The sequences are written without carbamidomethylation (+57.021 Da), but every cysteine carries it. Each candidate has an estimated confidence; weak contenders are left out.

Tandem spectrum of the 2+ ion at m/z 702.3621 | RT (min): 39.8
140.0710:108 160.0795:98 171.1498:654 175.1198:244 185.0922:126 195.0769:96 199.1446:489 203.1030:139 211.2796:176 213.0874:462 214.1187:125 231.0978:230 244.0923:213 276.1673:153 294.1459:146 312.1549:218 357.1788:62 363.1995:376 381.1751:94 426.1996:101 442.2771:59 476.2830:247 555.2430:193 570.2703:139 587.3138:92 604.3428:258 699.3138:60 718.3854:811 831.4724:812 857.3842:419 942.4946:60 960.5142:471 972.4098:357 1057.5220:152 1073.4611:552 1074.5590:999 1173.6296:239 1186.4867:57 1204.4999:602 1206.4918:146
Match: ETVNELNQLSTR (confidence 0.99)
Modifications: none
Molecular formula: C57H98N18O23
Calculated mass: 1402.7052 Da
Error: +3.2 ppm
Matched intensity: 60%
Backbone bonds with an ion: 10 of 11
Protein match: YjiS-like domain-containing protein (BruAb1_0907, Q57DL2)
Protein's organism: Brucella abortus
Identified fragments:
175.1198: y1+
203.1030: a2+
213.0874: b2-H2O+
214.1187: internal-VN
231.0978: b2+
244.0923: internal-NE
276.1673: y2+
312.1549: b3-H2O+
357.1788: internal-NEL
363.1995: y3+
426.1996: b4-H2O+
476.2830: y4+
555.2430: b5-H2O+
587.3138: y10++
604.3428: y5+
718.3854: y6+
831.4724: y7+
942.4946: y8-H2O+
960.5142: y8+
1057.5220: y9-NH3+
1074.5590: y9+
1173.6296: y10+
Probable second peptide in the scan: VVMTDGTEYMTR [z=2] - b2+ 199.1446, y4+ 570.2703, y5+ 699.3138, y7+ 857.3842, y8+ 972.4098, y9+ 1073.4611, y10+ 1204.4999

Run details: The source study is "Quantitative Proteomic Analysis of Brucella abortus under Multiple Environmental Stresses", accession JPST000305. The origin of the sample is Brucella abortus. Recorded for this sample: strain: 104-M; material: cells. The digest was prepared with trypsin. Spectra from Q Exactive.